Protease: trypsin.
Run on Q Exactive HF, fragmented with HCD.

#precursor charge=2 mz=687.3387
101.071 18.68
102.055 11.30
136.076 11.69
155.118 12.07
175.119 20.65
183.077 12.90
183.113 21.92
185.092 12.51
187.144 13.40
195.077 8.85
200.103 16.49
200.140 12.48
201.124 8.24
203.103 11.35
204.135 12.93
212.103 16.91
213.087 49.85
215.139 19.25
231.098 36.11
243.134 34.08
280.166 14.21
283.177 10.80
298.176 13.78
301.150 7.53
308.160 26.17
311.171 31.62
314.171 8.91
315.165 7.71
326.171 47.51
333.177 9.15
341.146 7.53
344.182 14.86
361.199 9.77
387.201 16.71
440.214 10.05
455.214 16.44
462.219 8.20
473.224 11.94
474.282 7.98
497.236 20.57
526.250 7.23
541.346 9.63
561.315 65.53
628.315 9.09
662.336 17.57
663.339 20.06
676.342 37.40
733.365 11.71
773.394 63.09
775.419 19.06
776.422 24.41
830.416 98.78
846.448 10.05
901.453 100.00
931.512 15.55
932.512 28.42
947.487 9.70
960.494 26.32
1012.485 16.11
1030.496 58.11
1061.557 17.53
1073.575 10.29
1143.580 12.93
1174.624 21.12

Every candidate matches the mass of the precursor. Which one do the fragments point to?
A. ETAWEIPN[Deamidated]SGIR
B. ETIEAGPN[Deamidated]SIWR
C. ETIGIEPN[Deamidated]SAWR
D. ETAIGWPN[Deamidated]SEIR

Candidate B: ETIEAGPN[Deamidated]SIWR. Per candidate, the matched b and y ions number 3 for A, 14 for B, 6 for C and 3 for D.

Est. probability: 99%
What each peak is: 102.055: a1, 175.119: y1, 183.113: internal SI-18, 187.144: internal TI-28, 201.124: internal SI, 203.103: a2, 213.087: b2-18, 215.139: internal TI, 231.098: b2, 243.134: internal IE, 314.171: internal IEA, 326.171: b3-18, 341.146: internal AGPN[Deamidated], 344.182: b3, 361.199: y2, 387.201: y6^2, 455.214: b4-18, 473.224: b4, 474.282: y3, 526.250: b5-18, 561.315: y4, 676.342: y5, 773.394: y6, 830.416: y7, 901.453: y8, 1012.485: y9-18, 1030.496: y9, 1143.580: y10